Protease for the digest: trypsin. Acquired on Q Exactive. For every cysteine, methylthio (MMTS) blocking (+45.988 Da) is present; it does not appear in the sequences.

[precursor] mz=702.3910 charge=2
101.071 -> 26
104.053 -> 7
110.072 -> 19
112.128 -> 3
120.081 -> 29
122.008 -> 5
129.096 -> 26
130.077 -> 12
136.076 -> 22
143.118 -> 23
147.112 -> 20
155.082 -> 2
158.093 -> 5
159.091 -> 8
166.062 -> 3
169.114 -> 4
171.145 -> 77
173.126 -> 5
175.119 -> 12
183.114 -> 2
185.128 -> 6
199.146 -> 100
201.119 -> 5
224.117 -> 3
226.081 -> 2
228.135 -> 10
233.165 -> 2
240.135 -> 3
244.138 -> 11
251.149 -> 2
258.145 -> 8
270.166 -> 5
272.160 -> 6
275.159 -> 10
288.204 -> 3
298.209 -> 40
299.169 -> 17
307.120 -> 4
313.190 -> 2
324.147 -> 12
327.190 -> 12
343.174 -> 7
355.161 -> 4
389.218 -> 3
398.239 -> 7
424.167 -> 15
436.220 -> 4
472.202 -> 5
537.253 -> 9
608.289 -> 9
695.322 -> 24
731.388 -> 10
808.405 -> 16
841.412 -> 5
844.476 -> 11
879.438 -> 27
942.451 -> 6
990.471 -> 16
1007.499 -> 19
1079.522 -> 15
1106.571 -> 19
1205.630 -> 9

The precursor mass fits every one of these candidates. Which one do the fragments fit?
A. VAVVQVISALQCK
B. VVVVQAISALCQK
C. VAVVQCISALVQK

Option B.

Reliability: 99%
Marked peaks: 101.07 = Imm-Q, 147.11 = y1, 185.13 = int. AI, 199.15 = b2, 228.14 = int. VQ, 258.15 = y2-NH3, 272.16 = int. AIS, 298.21 = b3, 299.17 = int. VQA, 398.24 = int. VVQA, 424.17 = y3, 537.25 = y4, 608.29 = y5, 695.32 = y6, 808.41 = y7, 879.44 = y8, 990.47 = y9-NH3, 1007.50 = y9, 1106.57 = y10, 1205.63 = y11